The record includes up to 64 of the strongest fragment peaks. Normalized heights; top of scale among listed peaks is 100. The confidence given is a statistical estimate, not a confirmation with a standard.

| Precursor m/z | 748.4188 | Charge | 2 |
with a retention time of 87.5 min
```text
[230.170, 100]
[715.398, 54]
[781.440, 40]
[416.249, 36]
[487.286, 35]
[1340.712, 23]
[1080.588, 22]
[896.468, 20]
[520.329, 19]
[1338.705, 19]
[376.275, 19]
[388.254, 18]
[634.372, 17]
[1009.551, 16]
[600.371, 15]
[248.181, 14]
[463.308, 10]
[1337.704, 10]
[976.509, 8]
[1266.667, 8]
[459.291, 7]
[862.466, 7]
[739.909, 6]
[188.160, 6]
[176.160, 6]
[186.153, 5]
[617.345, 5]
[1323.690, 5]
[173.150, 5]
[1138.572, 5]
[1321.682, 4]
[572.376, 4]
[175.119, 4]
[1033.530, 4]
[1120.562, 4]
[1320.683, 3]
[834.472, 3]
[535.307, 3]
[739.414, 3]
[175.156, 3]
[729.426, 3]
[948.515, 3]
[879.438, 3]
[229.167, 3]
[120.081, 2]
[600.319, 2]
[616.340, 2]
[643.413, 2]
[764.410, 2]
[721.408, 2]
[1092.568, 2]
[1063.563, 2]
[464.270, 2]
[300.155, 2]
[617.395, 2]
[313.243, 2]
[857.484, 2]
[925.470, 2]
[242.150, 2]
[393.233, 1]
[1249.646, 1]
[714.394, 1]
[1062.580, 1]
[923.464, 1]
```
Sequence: [TMT6plex]-WALDFNGSK[TMT6plex] (99%)
Chemical formula: C64[13C]8H108N14[15N]2O18
Error: -0.4 ppm
Matched intensity: 76%
Bonds covered: 8 of 8
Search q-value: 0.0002
Protein's organism: Drosophila melanogaster
Order taken from the database: none
Ions assigned:
mz,ion
376.275,y1
463.308,y2
520.329,y3
634.372,y4
781.440,y5
896.468,y6
1009.551,y7
1080.588,y8
416.249,b1
487.286,b2
600.371,b3
715.398,b4
862.466,b5
976.509,b6
1033.530,b7
1120.562,b8
617.345,y4-NH3
764.410,y5-NH3
879.438,y6-NH3
1062.580,y8-H2O
1063.563,y8-NH3
388.254,a1
459.291,a2
572.376,a3
834.472,a5
948.515,a6
1092.568,a8
739.414,parent-H2O(2+)
739.909,parent-NH3(2+)
300.155,internal-ALD
120.081,immonium F
230.170,cleaved tag

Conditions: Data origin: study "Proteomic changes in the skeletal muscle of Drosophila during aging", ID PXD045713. Taxon: Drosophila melanogaster. Sample conditions: run type: fraction series; strain: w1118; material: thorax (skeletal muscle), male; mixed conditions: age 1 week and 8 weeks; fraction: 9. Proteins were subjected to digestion with trypsin. How were the spectra acquired? On Orbitrap Fusion, using HCD.